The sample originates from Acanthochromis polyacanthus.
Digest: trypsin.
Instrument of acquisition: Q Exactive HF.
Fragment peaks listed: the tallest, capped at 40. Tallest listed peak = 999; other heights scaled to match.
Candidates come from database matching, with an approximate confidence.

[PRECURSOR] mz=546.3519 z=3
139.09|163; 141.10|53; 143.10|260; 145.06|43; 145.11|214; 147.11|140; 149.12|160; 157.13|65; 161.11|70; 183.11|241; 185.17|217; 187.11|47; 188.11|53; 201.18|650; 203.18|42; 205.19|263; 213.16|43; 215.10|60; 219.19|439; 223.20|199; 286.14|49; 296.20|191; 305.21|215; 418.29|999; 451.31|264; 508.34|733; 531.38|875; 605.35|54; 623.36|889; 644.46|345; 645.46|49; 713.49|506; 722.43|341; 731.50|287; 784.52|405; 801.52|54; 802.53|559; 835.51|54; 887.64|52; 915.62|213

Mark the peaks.
internal-LV-28 = 185.17; internal-VD-28 = 187.11; internal-LV = 213.16; internal-VD = 215.10; whole tag = 305.21; b1 = 418.29; y1 = 451.31; y2 = 508.34; b2 = 531.38; y3-18 = 605.35; y3 = 623.36; b3 = 644.46; b4-18 = 713.49; y4 = 722.43; b4 = 731.50; b5-18 = 784.52; b5 = 802.53; y5 = 835.51; b6 = 915.62

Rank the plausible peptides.
(+304.21)-LILSALVDGK(+304.21)
Est. probability: 99%

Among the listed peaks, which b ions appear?
b1, b2, b3, b4, b5 and b6.

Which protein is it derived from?
Non-selective voltage-gated ion channel VDAC2 (A0A3Q1FK42), residues 257 to 266.